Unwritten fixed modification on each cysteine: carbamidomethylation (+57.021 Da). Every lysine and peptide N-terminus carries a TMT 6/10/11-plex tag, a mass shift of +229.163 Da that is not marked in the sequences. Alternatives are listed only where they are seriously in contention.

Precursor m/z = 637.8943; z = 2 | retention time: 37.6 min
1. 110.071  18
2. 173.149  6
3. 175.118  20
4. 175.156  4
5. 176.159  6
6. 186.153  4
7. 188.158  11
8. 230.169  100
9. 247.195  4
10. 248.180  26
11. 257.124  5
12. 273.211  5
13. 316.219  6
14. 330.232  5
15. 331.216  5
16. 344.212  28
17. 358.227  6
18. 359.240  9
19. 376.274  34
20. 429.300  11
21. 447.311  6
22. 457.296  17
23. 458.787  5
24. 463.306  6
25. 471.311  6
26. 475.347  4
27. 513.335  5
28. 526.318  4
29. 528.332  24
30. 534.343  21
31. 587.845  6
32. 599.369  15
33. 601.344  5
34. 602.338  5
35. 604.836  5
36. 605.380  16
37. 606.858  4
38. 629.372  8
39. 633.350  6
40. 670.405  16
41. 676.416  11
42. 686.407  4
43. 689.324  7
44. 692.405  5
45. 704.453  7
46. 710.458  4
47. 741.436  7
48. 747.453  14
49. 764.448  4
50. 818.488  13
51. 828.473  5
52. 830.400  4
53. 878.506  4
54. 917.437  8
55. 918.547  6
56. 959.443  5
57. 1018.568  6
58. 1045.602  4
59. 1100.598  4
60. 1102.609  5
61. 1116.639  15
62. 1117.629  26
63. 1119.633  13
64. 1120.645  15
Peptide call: NLAAAASAK
ID confidence: 99%
Not ruled out: nothing close
Modifications: only the fixed ones
Formula: C50[13C]8H101N13[15N]2O16
Calculated monoisotopic mass: 1273.7760 Da
Share of listed intensity explained: 50%
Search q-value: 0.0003
Neutral mass: 1273.774 Da
Termini: one end was not made by the enzyme
Interpreted peaks: 376.27 (y1), 447.31 (y2), 534.34 (y3), 605.38 (y4), 676.42 (y5), 747.45 (y6), 818.49 (y7), 344.21 (b1), 457.30 (b2), 528.33 (b3), 599.37 (b4), 670.41 (b5), 741.44 (b6), 828.47 (b7), 316.22 (a1), 429.30 (a2), 230.17 (intact tag)

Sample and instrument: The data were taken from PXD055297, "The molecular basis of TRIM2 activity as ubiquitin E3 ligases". Species in the dataset: Homo sapiens and Mus musculus. The sample: method: TMT isobaric labelling, high pH reversed-phase fractionation, nanoLC-MS/MS DDA; fraction: fraction 3. Enzyme: trypsin. Fragmentation was carried out by HCD.